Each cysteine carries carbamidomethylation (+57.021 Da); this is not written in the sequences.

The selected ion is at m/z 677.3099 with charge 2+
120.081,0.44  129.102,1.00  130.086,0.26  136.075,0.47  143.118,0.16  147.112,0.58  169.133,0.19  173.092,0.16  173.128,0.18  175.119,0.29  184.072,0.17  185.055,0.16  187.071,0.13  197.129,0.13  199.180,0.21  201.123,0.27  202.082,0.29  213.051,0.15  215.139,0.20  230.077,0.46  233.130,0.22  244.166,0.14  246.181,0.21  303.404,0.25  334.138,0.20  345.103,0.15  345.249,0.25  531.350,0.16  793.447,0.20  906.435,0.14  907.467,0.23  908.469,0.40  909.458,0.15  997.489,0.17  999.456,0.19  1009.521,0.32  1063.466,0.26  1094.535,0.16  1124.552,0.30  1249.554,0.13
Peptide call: NDDTDDFSVVVK - firm, 99%
PTMs: none; Calculated monoisotopic mass: 1352.6096 Da; Precursor mass error: -3.2 ppm; Matched intensity: 51%; Bond coverage: 8 of 11; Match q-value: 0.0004; Measured neutral mass: 1352.605 Da; Peptide ends: one end was not made by the enzyme; Residues whose order the peaks leave open: N1-D2, D6-F7, S8-V9
What each peak is:
120.081,0.44[Imm-F]  129.102,1.00[y1-H2O]  130.086,0.26[y1-NH3]  136.075,0.47[none]  143.118,0.16[none]  147.112,0.58[y1]  169.133,0.19[none]  173.092,0.16[none]  173.128,0.18[none]  175.119,0.29[none]  184.072,0.17[none]  185.055,0.16[none]  187.071,0.13[none]  197.129,0.13[none]  199.180,0.21[none]  201.123,0.27[none]  202.082,0.29[a2]  213.051,0.15[b2-NH3]  215.139,0.20[none]  230.077,0.46[b2]  233.130,0.22[none]  244.166,0.14[none]  246.181,0.21[y2]  303.404,0.25[none]  334.138,0.20[none]  345.103,0.15[b3]  345.249,0.25[y3]  531.350,0.16[y5]  793.447,0.20[y7]  906.435,0.14[none]  907.467,0.23[none]  908.469,0.40[y8]  909.458,0.15[none]  997.489,0.17[none]  999.456,0.19[none]  1009.521,0.32[y9]  1063.466,0.26[none]  1094.535,0.16[none]  1124.552,0.30[y10]  1249.554,0.13[none]

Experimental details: Protease used: trypsin. Fragmentation was done with HCD.